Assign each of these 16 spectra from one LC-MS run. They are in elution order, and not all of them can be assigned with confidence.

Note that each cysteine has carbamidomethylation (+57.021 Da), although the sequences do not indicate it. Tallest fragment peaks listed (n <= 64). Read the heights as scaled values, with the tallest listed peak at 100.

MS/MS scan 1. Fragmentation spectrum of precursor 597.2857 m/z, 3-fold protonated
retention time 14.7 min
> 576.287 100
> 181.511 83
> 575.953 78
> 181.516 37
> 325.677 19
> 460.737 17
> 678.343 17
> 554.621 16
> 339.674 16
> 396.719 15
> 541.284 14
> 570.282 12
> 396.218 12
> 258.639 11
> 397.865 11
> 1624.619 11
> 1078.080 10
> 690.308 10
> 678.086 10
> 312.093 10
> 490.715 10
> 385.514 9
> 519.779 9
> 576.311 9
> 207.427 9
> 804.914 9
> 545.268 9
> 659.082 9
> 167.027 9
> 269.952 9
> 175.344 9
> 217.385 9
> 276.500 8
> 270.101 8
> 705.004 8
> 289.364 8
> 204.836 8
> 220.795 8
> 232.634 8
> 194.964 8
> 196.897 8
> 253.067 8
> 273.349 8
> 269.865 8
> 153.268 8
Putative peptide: RQQQHLEM[+15.9949]M[+15.9949]SSLNR
Confidence: 0.90
Protein's organism: Chlamydomonas reinhardtii
Neutral mass: 1788.835 Da
Marked peaks: b5 2+ (339.674); b6 2+ (396.218); b7 2+ (460.737); b4 (541.284); parent-CH4SO 3+ (575.953); parent-CH4SO 3+ 13C (576.287); y5 (576.311); b5 (678.343)

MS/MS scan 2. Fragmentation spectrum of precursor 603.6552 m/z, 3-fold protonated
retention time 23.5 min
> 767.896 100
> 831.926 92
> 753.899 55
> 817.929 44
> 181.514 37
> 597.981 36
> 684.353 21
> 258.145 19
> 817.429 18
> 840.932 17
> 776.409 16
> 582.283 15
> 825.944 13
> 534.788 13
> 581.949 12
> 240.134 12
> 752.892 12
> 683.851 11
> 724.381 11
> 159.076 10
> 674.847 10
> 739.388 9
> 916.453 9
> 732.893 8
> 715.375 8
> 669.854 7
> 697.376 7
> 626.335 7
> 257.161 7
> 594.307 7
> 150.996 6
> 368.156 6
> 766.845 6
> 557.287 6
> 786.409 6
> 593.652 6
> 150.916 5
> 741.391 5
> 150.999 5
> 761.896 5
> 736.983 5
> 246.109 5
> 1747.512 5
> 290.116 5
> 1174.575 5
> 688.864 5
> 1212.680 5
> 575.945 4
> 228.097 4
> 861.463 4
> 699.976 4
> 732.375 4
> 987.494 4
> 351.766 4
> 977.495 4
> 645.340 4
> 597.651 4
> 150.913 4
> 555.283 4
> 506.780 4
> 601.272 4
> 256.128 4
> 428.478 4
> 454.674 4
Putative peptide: SASVGRPAWRPNSPAQK
Confidence: 0.99
Protein's organism: Chlamydomonas reinhardtii
Neutral mass: 1807.944 Da
Marked peaks: b2 (159.076); b3-H2O (228.097); b3 (246.109); internal SPA (256.128); y2-H2O (257.161); y2-NH3 (258.145); b10 2+ (534.788); parent-H2O 3+ (597.651); parent-NH3 3+ (597.981); y11 2+ (626.335); b13-H2O 2+ (674.847); b13 2+ (683.851); y13-NH3 2+ (724.381); b14 2+ (732.375); y13 2+ (732.893); y7 (741.391); b15 2+ (767.896); y15-NH3 2+ (817.429); y15 2+ (825.944); b16 2+ (831.926); y16 2+ (861.463)

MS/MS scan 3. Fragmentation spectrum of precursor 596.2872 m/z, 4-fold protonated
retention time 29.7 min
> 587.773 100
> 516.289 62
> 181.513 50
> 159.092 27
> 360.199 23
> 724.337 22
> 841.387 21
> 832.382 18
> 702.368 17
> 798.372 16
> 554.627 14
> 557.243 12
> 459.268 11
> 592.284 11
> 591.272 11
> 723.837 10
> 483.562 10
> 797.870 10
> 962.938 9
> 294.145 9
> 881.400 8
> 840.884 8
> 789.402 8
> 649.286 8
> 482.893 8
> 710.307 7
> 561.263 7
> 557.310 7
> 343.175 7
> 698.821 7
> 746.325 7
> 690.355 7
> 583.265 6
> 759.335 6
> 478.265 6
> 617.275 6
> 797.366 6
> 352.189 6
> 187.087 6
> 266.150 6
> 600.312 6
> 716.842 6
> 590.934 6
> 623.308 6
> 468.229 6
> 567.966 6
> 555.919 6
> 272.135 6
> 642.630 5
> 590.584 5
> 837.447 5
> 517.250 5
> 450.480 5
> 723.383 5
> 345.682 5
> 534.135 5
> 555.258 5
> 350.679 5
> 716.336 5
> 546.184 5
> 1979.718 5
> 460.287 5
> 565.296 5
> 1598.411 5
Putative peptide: RLTGKHETSSM[+15.9949]SDFSWGVANR
Confidence: 0.90
Neutral mass: 2381.120 Da
Marked peaks: imm. W (159.092); y2-NH3 (272.135); y3-NH3 (343.175); y3 (360.199); y4 (459.268); b13 3+ (482.893); y5 (516.289); y9-H2O 2+ (517.250); y6 (702.368); b13 2+ (723.837); y7 (789.402); b14 2+ (797.366); b14 2+ 13C (797.870); b14 2+ 13C2 (798.372); b15 2+ (840.884)

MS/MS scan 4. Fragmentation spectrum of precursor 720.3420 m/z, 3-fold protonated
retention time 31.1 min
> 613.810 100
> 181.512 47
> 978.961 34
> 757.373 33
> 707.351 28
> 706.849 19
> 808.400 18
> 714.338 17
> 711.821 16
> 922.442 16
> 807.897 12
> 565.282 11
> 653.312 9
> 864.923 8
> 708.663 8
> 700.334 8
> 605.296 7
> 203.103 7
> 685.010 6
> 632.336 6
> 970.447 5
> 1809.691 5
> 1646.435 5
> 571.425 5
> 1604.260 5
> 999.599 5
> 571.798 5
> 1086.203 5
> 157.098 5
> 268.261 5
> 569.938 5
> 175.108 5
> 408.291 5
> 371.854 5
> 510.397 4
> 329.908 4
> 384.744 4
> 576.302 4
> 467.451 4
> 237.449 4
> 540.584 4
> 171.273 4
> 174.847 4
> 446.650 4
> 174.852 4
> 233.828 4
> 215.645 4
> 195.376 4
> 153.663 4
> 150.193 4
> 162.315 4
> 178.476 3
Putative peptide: TTNNNTTWPPERDASPTTR
Confidence: 0.90
Protein's organism: Chlamydomonas reinhardtii
Neutral mass: 2158.004 Da
Marked peaks: a2 (175.108); b2 (203.103); y10 2+ (565.282); y11-NH3 2+ (605.296); y11 2+ (613.810); y6 (632.336); y12 2+ (706.849); y12 2+ 13C (707.351); parent-H2O 3+ (714.338); y13 2+ (757.373); y14 2+ (807.897); y14 2+ 13C (808.400); y15 2+ (864.923); y17-NH3 2+ (970.447); y17 2+ (978.961)

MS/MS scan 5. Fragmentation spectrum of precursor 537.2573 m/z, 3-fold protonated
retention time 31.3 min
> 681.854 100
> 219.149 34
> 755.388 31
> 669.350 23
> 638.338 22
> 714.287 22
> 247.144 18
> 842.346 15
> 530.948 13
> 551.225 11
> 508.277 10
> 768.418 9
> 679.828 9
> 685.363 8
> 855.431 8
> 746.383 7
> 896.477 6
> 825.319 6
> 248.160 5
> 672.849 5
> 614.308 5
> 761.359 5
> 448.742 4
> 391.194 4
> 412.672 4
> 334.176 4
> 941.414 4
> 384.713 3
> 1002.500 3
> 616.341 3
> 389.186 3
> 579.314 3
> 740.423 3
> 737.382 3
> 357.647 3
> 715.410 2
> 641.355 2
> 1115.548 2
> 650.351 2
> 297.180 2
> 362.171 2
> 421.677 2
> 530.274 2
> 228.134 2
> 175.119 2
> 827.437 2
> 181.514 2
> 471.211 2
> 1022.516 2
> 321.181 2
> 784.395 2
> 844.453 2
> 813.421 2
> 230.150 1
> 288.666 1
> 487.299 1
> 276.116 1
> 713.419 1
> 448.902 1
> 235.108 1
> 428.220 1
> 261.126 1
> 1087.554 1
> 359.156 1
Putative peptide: RPLNGMVQYCSER
Confidence: 0.99
Protein's organism: Chlamydomonas reinhardtii
Neutral mass: 1608.750 Da
Marked peaks: y1 (175.119); y4 2+ (276.116); y5 2+ (357.647); b7 2+ (384.713); y3 (391.194); y6-H2O 2+ (412.672); y6 2+ (421.677); b8 2+ (448.742); y7 2+ (471.211); b9 2+ (530.274); y4 (551.225); a6 (641.355); b6 (669.350); y5 (714.287); a7 (740.423); b7 (768.418); y6-NH3 (825.319); y6 (842.346); b8 (896.477); y7 (941.414)
Looks chimeric with: VFSPRPSTSAAPYTK, charge 3, m/z 536.95; its peaks: b2 (247.144); y2 (248.160); b3 (334.176); y4 (508.277); y5 (579.314); y6 (650.351); y7 (737.382); y10 (1022.516)

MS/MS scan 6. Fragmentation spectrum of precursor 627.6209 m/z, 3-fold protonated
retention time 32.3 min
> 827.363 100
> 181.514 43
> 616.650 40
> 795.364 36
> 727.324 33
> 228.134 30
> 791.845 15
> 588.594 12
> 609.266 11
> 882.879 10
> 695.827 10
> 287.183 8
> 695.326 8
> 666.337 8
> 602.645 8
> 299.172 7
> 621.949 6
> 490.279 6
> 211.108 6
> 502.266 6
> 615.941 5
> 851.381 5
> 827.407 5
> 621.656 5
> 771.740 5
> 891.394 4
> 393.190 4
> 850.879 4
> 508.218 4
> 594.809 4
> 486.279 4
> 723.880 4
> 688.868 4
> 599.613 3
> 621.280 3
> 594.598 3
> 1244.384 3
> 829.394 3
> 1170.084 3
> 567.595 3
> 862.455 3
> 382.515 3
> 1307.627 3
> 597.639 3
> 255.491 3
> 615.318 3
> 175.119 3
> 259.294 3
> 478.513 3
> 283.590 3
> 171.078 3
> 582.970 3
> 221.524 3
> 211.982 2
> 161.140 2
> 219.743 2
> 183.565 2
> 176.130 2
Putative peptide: VQAEPM[+15.9949]REDSITDMSR
Confidence: 0.99
Protein's organism: Chlamydomonas reinhardtii
Neutral mass: 1879.841 Da
Marked peaks: y1 (175.119); b2-NH3 (211.108); b2 (228.134); b3 (299.172); y3 (393.190); y4 (508.218); y15 3+ (594.598); y5 (609.266); parent-NH3 3+ (621.949); y12-CH4SO 2+ (695.326); y12-CH4SO 2+ 13C (695.827); y12 2+ (727.324); y13 2+ (791.845); y14-CH4SO 2+ (795.364); y14 2+ (827.363); y15-NH3 2+ (882.879); y15 2+ (891.394)

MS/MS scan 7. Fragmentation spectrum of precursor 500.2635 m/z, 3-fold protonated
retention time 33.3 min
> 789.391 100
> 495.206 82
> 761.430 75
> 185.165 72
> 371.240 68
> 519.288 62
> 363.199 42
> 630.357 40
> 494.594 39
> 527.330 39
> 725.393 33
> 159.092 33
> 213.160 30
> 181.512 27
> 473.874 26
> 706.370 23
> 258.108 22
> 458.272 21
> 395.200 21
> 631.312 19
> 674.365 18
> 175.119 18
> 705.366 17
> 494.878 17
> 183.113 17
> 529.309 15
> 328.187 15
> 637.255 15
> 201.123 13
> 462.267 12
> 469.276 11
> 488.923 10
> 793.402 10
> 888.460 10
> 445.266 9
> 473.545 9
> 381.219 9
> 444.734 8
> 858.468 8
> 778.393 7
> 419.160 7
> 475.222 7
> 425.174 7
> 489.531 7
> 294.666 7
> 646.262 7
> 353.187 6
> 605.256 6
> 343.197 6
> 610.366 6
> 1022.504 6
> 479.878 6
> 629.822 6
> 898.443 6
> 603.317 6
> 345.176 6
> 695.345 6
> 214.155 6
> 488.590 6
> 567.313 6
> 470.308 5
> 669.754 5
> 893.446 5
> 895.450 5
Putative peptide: QLVHQTSWGVSTR
Confidence: 0.99
Protein's organism: Chlamydomonas reinhardtii
Neutral mass: 1497.769 Da
Marked peaks: imm. W (159.092); y1 (175.119); a2 (214.155); b5-H2O 2+ (294.666); y6 2+ (353.187); y3 (363.199); y4 (462.267); y5 (519.288); y6 (705.366); y8 (893.446)

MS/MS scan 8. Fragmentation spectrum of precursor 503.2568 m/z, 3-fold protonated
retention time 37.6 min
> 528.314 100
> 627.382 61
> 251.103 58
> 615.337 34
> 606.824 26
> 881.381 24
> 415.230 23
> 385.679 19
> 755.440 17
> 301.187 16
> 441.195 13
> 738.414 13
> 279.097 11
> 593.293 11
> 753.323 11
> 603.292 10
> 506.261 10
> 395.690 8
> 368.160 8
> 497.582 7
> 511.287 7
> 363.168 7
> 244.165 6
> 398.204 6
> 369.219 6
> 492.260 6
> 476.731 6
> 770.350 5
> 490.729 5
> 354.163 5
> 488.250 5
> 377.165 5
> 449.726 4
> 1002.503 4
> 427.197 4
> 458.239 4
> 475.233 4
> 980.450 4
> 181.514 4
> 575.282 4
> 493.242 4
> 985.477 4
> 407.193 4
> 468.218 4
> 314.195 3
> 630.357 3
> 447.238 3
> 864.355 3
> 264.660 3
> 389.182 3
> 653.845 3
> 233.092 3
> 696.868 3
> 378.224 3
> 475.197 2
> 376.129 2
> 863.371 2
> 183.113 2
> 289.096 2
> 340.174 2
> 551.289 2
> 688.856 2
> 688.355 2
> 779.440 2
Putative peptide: DYKVSCQVLNGPK
Confidence: 0.99
Protein's organism: Chlamydomonas reinhardtii
Neutral mass: 1506.749 Da
Marked peaks: y2 (244.165); a2 (251.103); y5 2+ (264.660); b2 (279.097); internal CQ (289.096); y3 (301.187); y6 2+ (314.195); b6-H2O 2+ (368.160); internal SCQ (376.129); b6 2+ (377.165); y7 2+ (378.224); b3-H2O (389.182); y4-NH3 (398.204); b3 (407.193); y4 (415.230); b7 2+ (441.195); y8-NH3 2+ (449.726); y8 2+ (458.239); internal VSCQ (475.197); internal KVSC (475.233); b4-H2O (488.250); b8 2+ (490.729); y9-NH3 2+ (493.242); parent-NH3 3+ (497.582); b4 (506.261); y5-NH3 (511.287); y5 (528.314); y10 2+ (551.289); b5-H2O (575.282); b5 (593.293); y11-NH3 2+ (606.824); y11 2+ (615.337); y6 (627.382); y12-NH3 2+ (688.355); y12-NH3 2+ 13C (688.856); y12 2+ (696.868); y7-NH3 (738.414); b6 (753.323); y7 (755.440); b7-H2O (863.371); b7-NH3 (864.355); b7 (881.381); b8 (980.450); y9-NH3 (985.477); y9 (1002.503)

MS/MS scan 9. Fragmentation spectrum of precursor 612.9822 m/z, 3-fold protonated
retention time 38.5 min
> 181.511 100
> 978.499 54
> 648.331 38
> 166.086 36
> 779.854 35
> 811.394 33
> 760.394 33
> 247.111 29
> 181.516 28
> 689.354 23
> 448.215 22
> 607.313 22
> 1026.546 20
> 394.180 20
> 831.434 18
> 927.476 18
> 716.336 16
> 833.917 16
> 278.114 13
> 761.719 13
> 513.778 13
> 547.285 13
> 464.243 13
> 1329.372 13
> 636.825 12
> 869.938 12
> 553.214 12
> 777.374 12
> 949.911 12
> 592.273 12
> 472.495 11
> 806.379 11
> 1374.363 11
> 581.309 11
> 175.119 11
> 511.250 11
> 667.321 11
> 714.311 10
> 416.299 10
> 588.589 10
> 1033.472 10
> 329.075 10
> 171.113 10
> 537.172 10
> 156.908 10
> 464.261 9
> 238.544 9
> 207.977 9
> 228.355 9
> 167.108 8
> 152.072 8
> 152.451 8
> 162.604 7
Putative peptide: VALQEEKEVYTVDSAR
Confidence: 0.99
Neutral mass: 1835.925 Da
Marked peaks: b2 (171.113); y1 (175.119); y4 (448.215); b8 2+ (464.243); y9-H2O 2+ (511.250); b9 2+ (513.778); y5 (547.285); parent-NH3 3+ (607.313); b11-H2O 2+ (636.825); y6 (648.331); y13 2+ (777.374); y7 (811.394); y14 2+ (833.917); b8 (927.476); b9 (1026.546)

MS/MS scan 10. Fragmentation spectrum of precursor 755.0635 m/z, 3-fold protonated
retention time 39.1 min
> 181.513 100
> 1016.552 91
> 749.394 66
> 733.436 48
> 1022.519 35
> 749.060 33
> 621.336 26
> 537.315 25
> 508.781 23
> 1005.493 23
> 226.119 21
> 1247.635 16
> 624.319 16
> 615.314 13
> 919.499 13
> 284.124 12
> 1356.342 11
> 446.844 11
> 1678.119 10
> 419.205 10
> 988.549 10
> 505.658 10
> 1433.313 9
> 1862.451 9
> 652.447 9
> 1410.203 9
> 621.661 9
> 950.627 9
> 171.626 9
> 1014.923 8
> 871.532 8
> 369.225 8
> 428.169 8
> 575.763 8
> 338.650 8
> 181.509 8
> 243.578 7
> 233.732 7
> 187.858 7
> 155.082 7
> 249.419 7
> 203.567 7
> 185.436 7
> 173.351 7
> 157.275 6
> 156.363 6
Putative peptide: QCLARPGAPAPQPGEPVPAPPR
Confidence: 0.90
Protein's organism: Chlamydomonas reinhardtii
Neutral mass: 2262.169 Da
Marked peaks: internal PG (155.082); internal PQ (226.119); internal PGE (284.124); y3 (369.225); b8-NH3 2+ (419.205); y10 2+ (508.781); y5 (537.315); b12-H2O 2+ (615.314); y12 2+ (621.336); b12 2+ (624.319); y7 (733.436); parent-H2O 3+ (749.060); parent-NH3 3+ (749.394); y9 (919.499); b10-NH3 (1005.493); y10 (1016.552); b10 (1022.519); b12 (1247.635)

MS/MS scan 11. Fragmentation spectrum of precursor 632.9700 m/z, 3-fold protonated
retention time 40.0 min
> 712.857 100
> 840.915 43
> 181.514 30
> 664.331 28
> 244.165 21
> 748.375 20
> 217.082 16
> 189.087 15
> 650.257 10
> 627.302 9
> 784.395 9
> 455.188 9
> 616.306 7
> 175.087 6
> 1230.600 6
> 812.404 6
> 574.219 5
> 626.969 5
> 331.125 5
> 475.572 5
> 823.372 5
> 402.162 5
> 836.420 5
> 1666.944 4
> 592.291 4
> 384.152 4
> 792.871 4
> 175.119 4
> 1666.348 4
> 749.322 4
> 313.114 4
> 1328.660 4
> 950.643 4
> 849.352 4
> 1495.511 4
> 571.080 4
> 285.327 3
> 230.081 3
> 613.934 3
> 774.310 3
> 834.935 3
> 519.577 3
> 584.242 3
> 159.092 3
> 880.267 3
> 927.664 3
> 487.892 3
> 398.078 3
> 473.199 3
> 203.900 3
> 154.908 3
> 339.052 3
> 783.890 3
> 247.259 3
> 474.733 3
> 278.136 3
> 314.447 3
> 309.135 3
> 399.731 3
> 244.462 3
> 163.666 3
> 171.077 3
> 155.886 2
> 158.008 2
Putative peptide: SEGGAAPPPGAKGDGWWTR
Confidence: 0.90
Protein's organism: Chlamydomonas reinhardtii
Neutral mass: 1895.888 Da
Marked peaks: imm. W (159.092); y1 (175.119); a2 (189.087); b2 (217.082); b4-H2O (313.114); b4 (331.125); b5-H2O (384.152); b5 (402.162); b6-H2O (455.188); b6 (473.199); parent-H2O 3+ (626.969); parent-H2O 3+ 13C (627.302); y12 2+ (664.331); y13 2+ (712.857); y14 2+ (748.375); y15 2+ (783.890); y16 2+ (812.404); y17 2+ (840.915); y11 (1230.600)

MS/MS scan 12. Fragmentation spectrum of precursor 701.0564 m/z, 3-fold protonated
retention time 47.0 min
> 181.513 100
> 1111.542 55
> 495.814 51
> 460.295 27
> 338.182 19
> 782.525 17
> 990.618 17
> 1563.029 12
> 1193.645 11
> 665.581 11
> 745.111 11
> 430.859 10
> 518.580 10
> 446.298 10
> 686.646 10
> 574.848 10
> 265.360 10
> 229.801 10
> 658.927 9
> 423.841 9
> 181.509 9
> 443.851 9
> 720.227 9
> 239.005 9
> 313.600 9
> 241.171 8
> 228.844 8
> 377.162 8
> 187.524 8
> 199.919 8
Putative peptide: KRGITIIHAPIVFSDDYR
Confidence: 0.60
Neutral mass: 2100.147 Da
Marked peaks: y2 (338.182); b8 2+ (460.295); b9 2+ (495.814); b7 (782.525); b9 (990.618); y9 (1111.542)

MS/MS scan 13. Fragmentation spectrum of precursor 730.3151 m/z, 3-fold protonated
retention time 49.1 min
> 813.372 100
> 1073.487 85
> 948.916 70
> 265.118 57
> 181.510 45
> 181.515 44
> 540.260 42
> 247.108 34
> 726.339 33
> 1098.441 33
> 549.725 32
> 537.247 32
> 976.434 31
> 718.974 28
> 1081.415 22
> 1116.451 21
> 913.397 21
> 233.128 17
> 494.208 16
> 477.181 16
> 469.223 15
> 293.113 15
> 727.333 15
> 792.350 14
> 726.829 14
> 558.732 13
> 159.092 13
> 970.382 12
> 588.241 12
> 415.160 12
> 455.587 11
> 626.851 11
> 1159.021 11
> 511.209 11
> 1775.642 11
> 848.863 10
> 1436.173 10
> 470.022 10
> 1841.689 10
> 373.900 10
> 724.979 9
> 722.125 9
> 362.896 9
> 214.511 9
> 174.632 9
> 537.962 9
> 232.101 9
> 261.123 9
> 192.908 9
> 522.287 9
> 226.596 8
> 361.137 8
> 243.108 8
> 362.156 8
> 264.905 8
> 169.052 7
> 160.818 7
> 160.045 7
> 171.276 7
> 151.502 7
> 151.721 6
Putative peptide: EYANQMHNQPYSWAMYR
Confidence: 0.99
Protein's organism: Chlamydomonas reinhardtii
Neutral mass: 2187.923 Da
Marked peaks: imm. W (159.092); internal PY-CO (233.128); internal NQ (243.108); internal PY (261.123); a2 (265.118); b2 (293.113); y3 (469.223); internal NQMH (511.209); y8 2+ (537.247); y4 (540.260); b9-H2O 2+ (549.725); b9 2+ (558.732); b5-H2O (588.241); y5 (726.339); y11 2+ (726.829); y11 2+ 13C (727.333); y12 2+ (792.350); y6 (813.372); y14 2+ (913.397); y15 2+ (948.916); b8-H2O (970.382); y7 (976.434); y8 (1073.487); b9-H2O (1098.441); b9 (1116.451)

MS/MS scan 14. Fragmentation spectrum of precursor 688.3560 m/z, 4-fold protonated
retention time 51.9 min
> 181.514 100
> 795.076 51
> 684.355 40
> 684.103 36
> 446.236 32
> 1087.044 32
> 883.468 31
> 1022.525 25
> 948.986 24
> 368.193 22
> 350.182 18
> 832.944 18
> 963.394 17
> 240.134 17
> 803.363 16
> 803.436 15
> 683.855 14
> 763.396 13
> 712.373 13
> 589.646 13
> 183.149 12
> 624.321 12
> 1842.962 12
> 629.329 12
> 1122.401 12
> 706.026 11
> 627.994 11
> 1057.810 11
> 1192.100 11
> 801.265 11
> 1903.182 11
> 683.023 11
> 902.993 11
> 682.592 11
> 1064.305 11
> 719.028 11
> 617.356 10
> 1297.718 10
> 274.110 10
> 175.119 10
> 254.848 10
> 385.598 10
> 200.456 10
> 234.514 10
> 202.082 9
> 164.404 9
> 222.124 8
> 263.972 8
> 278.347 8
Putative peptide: [-17.0265]-QKQPLEFMTQIRPHTETTNQALR
Confidence: 0.90
Protein's organism: Chlamydomonas reinhardtii
Neutral mass: 2749.395 Da
Marked peaks: y1 (175.119); b2-H2O (222.124); b2 (240.134); b3-H2O (350.182); b3 (368.193); parent-H2O 4+ (683.855); parent-NH3 4+ (684.103); parent-NH3 4+ 13C (684.355); y12 2+ (712.373); y20 3+ (795.076); y7 (803.436); y14 2+ (832.944); y15 2+ (883.468); y16 2+ (948.986); y17 2+ (1022.525); y18 2+ (1087.044)

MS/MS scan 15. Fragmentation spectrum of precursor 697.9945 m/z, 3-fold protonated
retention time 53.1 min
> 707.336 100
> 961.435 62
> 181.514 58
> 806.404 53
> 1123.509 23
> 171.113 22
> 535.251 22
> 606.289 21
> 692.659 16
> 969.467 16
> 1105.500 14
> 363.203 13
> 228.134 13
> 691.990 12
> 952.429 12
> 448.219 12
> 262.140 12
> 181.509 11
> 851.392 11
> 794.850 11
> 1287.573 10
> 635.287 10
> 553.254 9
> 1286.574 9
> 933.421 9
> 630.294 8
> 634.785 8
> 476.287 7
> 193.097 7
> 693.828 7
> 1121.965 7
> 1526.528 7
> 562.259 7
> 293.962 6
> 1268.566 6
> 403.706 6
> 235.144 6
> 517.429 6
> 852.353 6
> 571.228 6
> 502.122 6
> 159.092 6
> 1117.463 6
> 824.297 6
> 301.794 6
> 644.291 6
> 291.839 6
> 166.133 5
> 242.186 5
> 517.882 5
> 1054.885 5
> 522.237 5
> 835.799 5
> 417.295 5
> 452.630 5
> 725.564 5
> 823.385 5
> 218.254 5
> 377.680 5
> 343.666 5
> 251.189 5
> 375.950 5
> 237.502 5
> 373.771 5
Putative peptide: GIGYIKDCDTYVTASWDK
Confidence: 0.99
Protein's organism: Chlamydomonas reinhardtii
Neutral mass: 2090.962 Da
Marked peaks: imm. W (159.092); b2 (171.113); b3 (228.134); internal IK (242.186); y2 (262.140); y7 2+ (403.706); y3 (448.219); y4 (535.251); b10-H2O 2+ (553.254); b10 2+ (562.259); y5 (606.289); b11-H2O 2+ (634.785); b11-H2O 2+ 13C (635.287); parent-H2O 3+ (691.990); y6 (707.336); y13 2+ (794.850); y7 (806.404); y14 2+ (851.392); y16 2+ (961.435); y8 (969.467); b10-H2O (1105.500); b10 (1123.509); b11-H2O (1268.566); b11 (1286.574); b11 13C (1287.573)

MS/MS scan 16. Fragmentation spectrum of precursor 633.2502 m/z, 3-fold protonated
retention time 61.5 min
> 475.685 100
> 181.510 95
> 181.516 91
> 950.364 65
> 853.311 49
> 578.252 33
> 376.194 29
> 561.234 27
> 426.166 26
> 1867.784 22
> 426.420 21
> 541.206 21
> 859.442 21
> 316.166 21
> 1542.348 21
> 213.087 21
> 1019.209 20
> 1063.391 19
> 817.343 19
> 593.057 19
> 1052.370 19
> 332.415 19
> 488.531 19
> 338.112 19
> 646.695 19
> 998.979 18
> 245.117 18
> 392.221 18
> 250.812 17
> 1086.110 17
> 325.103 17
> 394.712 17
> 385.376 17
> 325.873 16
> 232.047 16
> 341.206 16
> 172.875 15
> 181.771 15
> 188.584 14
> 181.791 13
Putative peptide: FYDYLDMPDCSDSNR
Confidence: 0.90
Protein's organism: Chlamydomonas reinhardtii
Neutral mass: 1896.729 Da
Marked peaks: y3 (376.194); b3 (426.166); y8 2+ (475.685); y9 2+ (541.206); y5 (578.252); b6 (817.343); y7 (853.311); y8 (950.364); y9-H2O (1063.391)

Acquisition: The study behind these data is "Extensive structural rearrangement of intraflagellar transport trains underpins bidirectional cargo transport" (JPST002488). Organism(s): Chlamydomonas reinhardtii. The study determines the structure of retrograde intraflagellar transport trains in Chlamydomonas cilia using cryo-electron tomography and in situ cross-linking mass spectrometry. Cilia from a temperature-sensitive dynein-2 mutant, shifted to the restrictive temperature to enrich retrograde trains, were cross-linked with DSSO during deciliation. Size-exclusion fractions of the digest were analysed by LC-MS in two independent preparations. Conditions of this sample: strain: CC-4422 (dhc1b-3, mt+); genotype: dhc1b-3 temperature-sensitive dynein-2 heavy chain mutant; material: cilia; treatment: 34 °C for 10 hours, in situ DSSO cross-linking; medium: Tris-acetate-phosphate (TAP); extract: DSSO cross-linked peptides, size exclusion chromatography fraction; fraction: SEC B12. Protease for the digest: trypsin. Note that the instrument was Orbitrap Eclipse.